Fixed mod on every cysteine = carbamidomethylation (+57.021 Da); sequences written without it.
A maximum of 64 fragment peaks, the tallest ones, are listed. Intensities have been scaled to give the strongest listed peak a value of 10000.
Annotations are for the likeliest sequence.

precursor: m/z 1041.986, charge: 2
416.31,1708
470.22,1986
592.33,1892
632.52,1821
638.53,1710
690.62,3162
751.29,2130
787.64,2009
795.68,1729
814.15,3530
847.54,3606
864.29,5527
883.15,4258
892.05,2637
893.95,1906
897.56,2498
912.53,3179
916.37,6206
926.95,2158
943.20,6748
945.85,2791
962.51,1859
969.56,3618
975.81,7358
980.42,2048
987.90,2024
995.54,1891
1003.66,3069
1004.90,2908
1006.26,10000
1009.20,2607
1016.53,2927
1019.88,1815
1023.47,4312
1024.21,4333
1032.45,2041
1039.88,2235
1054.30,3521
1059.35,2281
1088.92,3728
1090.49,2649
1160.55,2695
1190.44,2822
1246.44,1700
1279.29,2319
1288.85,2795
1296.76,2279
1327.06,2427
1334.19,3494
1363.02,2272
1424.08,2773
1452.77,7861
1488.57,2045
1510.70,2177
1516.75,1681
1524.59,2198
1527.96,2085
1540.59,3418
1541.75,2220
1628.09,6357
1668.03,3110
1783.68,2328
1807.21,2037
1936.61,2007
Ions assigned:
- 632.52: y5
- 795.68: y6 +Y
- 1054.30: y8 +MQ
- 1296.76: y10 +QN
- 1540.59: y12 +DE
- 1628.09: y13 +S
- 943.20: y16++ +GSI
- 787.64: b8
- 1160.55: b11 +QNM
- 1288.85: b12 +Q
- 897.56: b9-H2O
- 1541.75: y12 isotope
Call: VVGSISDEQNMQYENEIK [near certain, 99%]
Modified residues: none
Chemical formula: C87H139N23O34S
Calculated monoisotopic mass: 2081.9575 Da
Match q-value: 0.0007
Protein match: MACPF domain-containing protein (KP509_30G052000, A0A8T2R471)
Neutral mass: 2081.957 Da
Order taken from the database: G3-I5, D7-E8, Q9-N10, E14-K18

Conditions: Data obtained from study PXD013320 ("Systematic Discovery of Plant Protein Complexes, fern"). The sample under study is from Ceratopteris richardii. The sample: run type: fraction series; material: frond extract; extract: native extract, size exclusion chromatography. Digest: trypsin. Instrument for these spectra: Orbitrap Fusion. The fragment scans are low resolution (about ±0.5 m/z).